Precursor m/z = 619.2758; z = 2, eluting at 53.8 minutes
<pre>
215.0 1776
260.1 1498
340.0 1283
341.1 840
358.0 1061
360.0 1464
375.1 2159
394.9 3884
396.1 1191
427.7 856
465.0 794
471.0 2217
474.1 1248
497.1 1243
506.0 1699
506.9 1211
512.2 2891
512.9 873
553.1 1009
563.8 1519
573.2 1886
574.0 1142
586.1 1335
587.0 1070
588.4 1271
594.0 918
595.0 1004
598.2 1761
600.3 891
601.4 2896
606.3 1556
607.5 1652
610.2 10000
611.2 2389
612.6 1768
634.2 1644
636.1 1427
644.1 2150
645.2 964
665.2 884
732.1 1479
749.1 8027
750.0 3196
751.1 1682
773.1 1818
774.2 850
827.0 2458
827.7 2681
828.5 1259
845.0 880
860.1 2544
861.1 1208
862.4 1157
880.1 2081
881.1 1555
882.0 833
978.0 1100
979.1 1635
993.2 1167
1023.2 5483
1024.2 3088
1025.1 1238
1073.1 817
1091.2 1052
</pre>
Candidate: EDLMDQMDLK
Probability correct: 99%
Calculated mass: 1236.5366 Da
Explained intensity: 34%
Bonds covered: 8 of 9
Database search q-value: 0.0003
Order not shown by the fragments: E1-D2
Interpreted peaks: 260.1 y2+, 375.1 y3+, 506.0 y4+, 634.2 y5+, 749.1 y6+, 880.1 y7+, 993.2 y8+, 497.1 y8++, 358.0 b3+, 732.1 b6+, 978.0 b8+, 1091.2 b9+, 340.0 b3-H2O+, 471.0 b4-H2O+, 610.2 prec-H2O++, 750.0 y6+ isotope

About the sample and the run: Proteolysis: trypsin. Dissociation method: CID. The fragment scans are low resolution (about ±0.5 m/z).